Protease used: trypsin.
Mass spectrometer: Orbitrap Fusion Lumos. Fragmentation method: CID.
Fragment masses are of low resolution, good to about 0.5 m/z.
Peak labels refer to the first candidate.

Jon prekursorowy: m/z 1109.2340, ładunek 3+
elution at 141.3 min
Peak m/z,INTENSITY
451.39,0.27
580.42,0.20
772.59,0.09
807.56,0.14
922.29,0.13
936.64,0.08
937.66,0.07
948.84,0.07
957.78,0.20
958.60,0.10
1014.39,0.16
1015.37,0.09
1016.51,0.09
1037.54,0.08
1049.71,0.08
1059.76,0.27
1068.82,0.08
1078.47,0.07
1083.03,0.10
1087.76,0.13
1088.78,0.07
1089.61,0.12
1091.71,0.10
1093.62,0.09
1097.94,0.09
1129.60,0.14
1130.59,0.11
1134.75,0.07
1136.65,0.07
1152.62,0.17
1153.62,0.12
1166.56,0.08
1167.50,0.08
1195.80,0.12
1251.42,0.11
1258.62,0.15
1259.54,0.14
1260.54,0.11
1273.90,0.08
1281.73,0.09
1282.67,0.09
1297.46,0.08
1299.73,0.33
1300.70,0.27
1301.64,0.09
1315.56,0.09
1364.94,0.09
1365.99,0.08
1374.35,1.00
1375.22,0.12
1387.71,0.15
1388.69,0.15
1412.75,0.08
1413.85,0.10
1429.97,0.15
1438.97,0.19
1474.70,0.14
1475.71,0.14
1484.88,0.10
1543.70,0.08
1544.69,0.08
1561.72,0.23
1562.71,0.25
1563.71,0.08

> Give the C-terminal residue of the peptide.
K, lysine.

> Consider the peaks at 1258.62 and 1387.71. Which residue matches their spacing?
Peak-to-peak difference 129.09; matches glutamate (E), residue mass 129.04.

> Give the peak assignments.
451.39 -> y1 +K[+304.2071], 580.42 -> y2 +E, 807.56 -> y4 +NL, 936.64 -> y5 +E, 1037.54 -> y6 +T, 1152.62 -> y7 +D, 1299.73 -> y8 +F, 1412.75 -> y9 +I, 1016.51 -> b7, 1129.60 -> b8 +L, 1258.62 -> b9 +E, 1387.71 -> b10 +E, 1474.70 -> b11 +S, 1561.72 -> b12 +S, 922.29 -> b15^2 +PIA, 957.78 -> b16^2 +A, 1014.39 -> b17^2 +I, 1087.76 -> b18^2 +F, 1195.80 -> b20^2 +DT, 1134.75 -> y7-H2O, 1281.73 -> y8-H2O, 1543.70 -> b12-H2O, 1078.47 -> b18-H2O^2, 1364.94 -> b23-H2O^2, 1130.59 -> b8 M+1, 1153.62 -> y7 M+1, 1259.54 -> b9 M+1, 1300.70 -> y8 M+1, 1388.69 -> b10 M+1, 1475.71 -> b11 M+1, 1544.69 -> b12-H2O M+1, 1562.71 -> b12 M+1

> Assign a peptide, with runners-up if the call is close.
#1 [+304.2071]-SSSFSDTLEESSPIAAIFDTENLEK[+304.2071] [confident]

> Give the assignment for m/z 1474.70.
m/z 1474.70 represents b11, namely the first 11 residues (SSSFSDTLEES), charge 1+.

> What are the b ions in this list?
b7, b8, b9, b10, b11, b12, b15, b16, b17, b18 and b20.

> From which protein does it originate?
Desmoplakin (DSP, P15924), residues 2606 to 2630.

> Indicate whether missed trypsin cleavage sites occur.
No.